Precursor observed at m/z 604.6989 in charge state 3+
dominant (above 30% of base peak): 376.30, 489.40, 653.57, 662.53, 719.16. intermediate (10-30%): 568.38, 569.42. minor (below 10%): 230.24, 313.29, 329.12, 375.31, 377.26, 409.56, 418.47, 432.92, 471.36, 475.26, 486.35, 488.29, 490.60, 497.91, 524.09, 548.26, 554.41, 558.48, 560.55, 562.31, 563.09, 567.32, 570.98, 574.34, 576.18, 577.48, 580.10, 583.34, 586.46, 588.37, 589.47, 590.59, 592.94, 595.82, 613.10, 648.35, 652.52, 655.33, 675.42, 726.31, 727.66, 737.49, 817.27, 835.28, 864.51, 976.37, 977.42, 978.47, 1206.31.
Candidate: [+229.1629]-GAQPAPLLC[+57.0215]SVLK[+229.1629], confident, 99%
Mods: a TMT 6/10/11-plex tag on the N-terminus, carbamidomethylation on C9 and a TMT 6/10/11-plex tag on K13
Molecular formula: C76[13C]8H144N18[15N]2O21S
Mass error: +0.2 ppm
Backbone bonds with an ion: 9 of 12
Measured neutral mass: 1811.075 Da
Peak identities: 376.30 y1; 377.26 y1 13C; 418.47 y5++; 432.92 b7++; 471.36 y2-H2O; 486.35 b3; 489.40 y2; 569.42 b9++; 570.98 y8-H2O++; 580.10 y8++; 583.34 b4; 588.37 y3; 589.47 y3 13C; 653.57 b11-H2O++; 662.53 b11++; 675.42 y4; 719.16 b12++; 864.51 b7

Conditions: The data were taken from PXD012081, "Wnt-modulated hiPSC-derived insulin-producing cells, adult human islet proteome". This sample is of Homo sapiens origin. Conditions of this sample: run type: fraction series; material: hiPSC-derived pancreatic endocrine cells and adult pancreatic islets (mixed in TMT pool); extract: basic pH reversed-phase peptide fraction. Enzyme: trypsin. Recorded with CID fragmentation (instrument: Orbitrap Fusion). Expect fragment mass errors of up to 0.5 m/z.